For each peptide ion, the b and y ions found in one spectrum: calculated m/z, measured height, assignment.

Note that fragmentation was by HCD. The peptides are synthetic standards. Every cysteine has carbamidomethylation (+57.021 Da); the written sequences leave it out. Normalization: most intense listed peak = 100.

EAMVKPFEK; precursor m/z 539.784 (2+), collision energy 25
147.113 41 y(1)
201.087 53 b(2)
276.155 8 y(2)
332.127 44 b(3)
374.224 4 y(6) 2+
423.224 10 y(3)
431.196 21 b(4)
439.744 100 y(7) 2+
475.262 69 y(8) 2+
520.277 83 y(4)
648.372 90 y(5)
747.440 66 y(6)
803.412 5 b(7)
878.480 57 y(7)
932.455 25 b(8)

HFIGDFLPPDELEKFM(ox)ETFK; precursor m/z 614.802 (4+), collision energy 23
147.113 1 y(1)
285.135 1 b(2)
359.171 2 b(6) 2+
359.176 2 y(8) 3+
395.229 1 y(3)
398.219 1 b(3)
415.713 3 b(7) 2+
455.240 1 b(4)
464.240 1 b(8) 2+
524.271 1 y(4)
542.929 66 y(13) 3+
570.267 10 b(5)
580.624 1 y(14) 3+
659.323 1 y(10) 2+
716.837 1 y(11) 2+
717.336 54 b(6)
765.363 19 y(12) 2+
813.890 100 y(13) 2+
830.420 24 b(7)
870.432 2 y(14) 2+
946.470 1 y(7)

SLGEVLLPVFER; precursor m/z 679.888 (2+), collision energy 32
175.119 10 y(1)
201.123 26 b(2)
258.145 18 b(3)
380.721 1 y(6) 2+
387.187 16 b(4)
451.230 7 y(3)
486.256 8 b(5)
550.298 2 y(4)
599.340 5 b(6)
647.351 100 y(5)
712.424 1 b(7)
760.435 54 y(6)
873.519 84 y(7)
972.588 39 y(8)
1101.630 8 y(9)
1158.652 46 y(10)

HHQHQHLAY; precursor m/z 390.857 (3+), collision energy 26
182.081 41 y(1)
253.118 16 y(2)
275.125 7 b(2)
403.184 100 b(3)
459.726 39 b(7) 2+
495.244 31 b(8) 2+
668.301 9 b(5)

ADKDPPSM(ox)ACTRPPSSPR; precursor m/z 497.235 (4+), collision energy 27
175.119 1 y(1)
187.071 6 b(2)
264.127 3 b(5) 2+
312.653 7 b(6) 2+
315.166 3 b(3)
320.674 2 y(6) 2+
353.178 4 y(9) 3+
356.169 4 b(7) 2+
376.857 3 y(10) 3+
398.725 2 y(7) 2+
425.869 5 y(11) 3+
429.687 7 b(8) 2+
430.193 23 b(4)
449.249 17 y(8) 2+
465.205 3 b(9) 2+
487.231 8 y(13) 3+
519.582 37 y(14) 3+
527.246 17 b(5)
529.264 50 y(9) 2+
543.289 1 y(5)
545.221 1 b(10) 2+
557.924 2 y(15) 3+
564.783 100 y(10) 2+
600.622 20 y(16) 3+
624.299 2 b(6)
638.300 33 y(11) 2+
638.965 21 y(17) 3+
640.341 4 y(6)
681.816 25 y(12) 2+
711.331 7 b(7)
730.343 9 y(13) 2+
778.869 13 y(14) 2+
836.383 4 y(15) 2+
858.366 2 b(8)
929.403 1 b(9)

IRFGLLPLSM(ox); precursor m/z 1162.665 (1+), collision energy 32
253.085 18 y(2)
270.192 24 b(2)
417.261 16 b(3)
463.222 100 y(4)
587.366 24 b(5)
700.450 90 b(6)
910.587 14 b(8)
997.619 86 b(9)

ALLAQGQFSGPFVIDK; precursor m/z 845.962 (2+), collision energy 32
147.113 18 y(1)
185.128 100 b(2)
262.140 45 y(2)
298.213 93 b(3)
369.250 27 b(4)
375.224 52 y(3)
474.292 19 y(4)
497.308 7 b(5)
554.330 5 b(6)
569.301 3 y(10) 2+
621.361 3 y(5)
661.841 2 y(12) 2+
682.388 4 b(7)
697.359 1 y(13) 2+
718.413 32 y(6)
753.901 1 y(14) 2+
775.435 52 y(7)
829.457 3 b(8)
862.467 62 y(8)
973.510 3 b(10)
1009.535 57 y(9)
1137.594 13 y(10)
1194.615 96 y(11)
1217.631 2 b(12)
1322.674 24 y(12)
1393.711 31 y(13)
1506.795 5 y(14)

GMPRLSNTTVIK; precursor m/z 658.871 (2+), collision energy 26
147.113 47 y(1)
260.197 58 y(2)
359.265 6 y(3)
479.742 7 b(9) 2+
529.277 11 b(10) 2+
564.840 16 y(10) 2+
756.382 4 b(7)
857.430 5 b(8)
958.477 32 b(9)
1057.546 100 b(10)
1170.630 58 b(11)

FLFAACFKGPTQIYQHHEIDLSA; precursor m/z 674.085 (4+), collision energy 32
177.087 84 y(2)
261.160 100 b(2)
408.228 14 b(3)
479.265 3 b(4)
710.333 16 b(6)
715.346 70 y(18) 3+
727.357 7 y(12) 2+
784.384 6 y(7)
802.056 5 b(20) 3+
811.727 2 y(21) 3+
826.407 3 y(14) 2+
854.918 3 y(15) 2+
857.401 3 b(7)
918.966 6 y(16) 2+
921.442 5 y(8)
992.500 6 y(17) 2+
1042.518 3 b(9)
1072.515 68 y(18) 2+
1108.034 7 y(19) 2+
1143.552 3 y(20) 2+
1202.581 6 b(20) 2+

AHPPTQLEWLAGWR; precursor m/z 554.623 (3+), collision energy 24
175.119 5 y(1)
209.103 10 b(2)
245.132 1 y(4) 2+
301.674 6 y(5) 2+
306.156 1 b(3)
316.661 4 b(6) 2+
361.198 4 y(2)
373.203 11 b(7) 2+
394.714 9 y(6) 2+
418.220 44 y(3)
437.725 12 b(8) 2+
459.235 1 y(7) 2+
489.257 100 y(4)
504.257 3 b(5)
515.777 1 y(8) 2+
530.764 25 b(9) 2+
587.306 13 b(10) 2+
602.341 42 y(5)
622.825 3 b(11) 2+
632.315 25 b(6)
651.336 1 b(12) 2+
727.383 13 y(12) 2+
744.375 1 b(13) 2+
745.399 17 b(7)
788.420 45 y(6)
874.442 42 b(8)
917.463 13 y(7)
1030.547 3 y(8)
1060.521 23 b(9)
1173.605 1 b(10)
1301.664 1 b(12)

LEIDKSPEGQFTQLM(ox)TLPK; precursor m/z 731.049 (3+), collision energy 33
147.113 32 y(1)
243.134 100 b(2)
244.166 92 y(2)
356.218 10 b(3)
357.250 9 y(3)
458.297 9 y(4)
471.245 6 b(4)
549.277 6 b(10) 2+
599.340 6 b(5)
605.333 19 y(5)
673.335 5 b(12) 2+
686.372 17 b(6)
718.417 26 y(6)
753.387 7 y(13) 2+
846.475 24 y(7)
860.951 6 y(15) 2+
912.467 11 b(8)
918.464 8 y(16) 2+
947.523 36 y(8)
969.489 9 b(9)
975.006 11 y(17) 2+
1039.527 9 y(18) 2+
1094.591 23 y(9)
1097.547 18 b(10)
1505.767 10 y(13)

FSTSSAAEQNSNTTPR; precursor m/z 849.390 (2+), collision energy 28
175.119 5 y(1)
235.108 8 b(2)
272.172 60 y(2)
336.155 4 b(3)
373.219 33 y(3)
474.267 14 y(4)
581.257 7 b(6)
588.310 16 y(5)
638.300 3 y(12) 2+
652.294 6 b(7)
675.342 24 y(6)
732.340 8 y(14) 2+
781.336 7 b(8)
789.385 46 y(7)
909.395 9 b(9)
1023.438 5 b(10)
1046.486 83 y(9)
1117.523 100 y(10)
1188.560 49 y(11)
1275.592 41 y(12)
1325.560 3 b(13)
1362.624 24 y(13)
1426.608 4 b(14)
1463.672 6 y(14)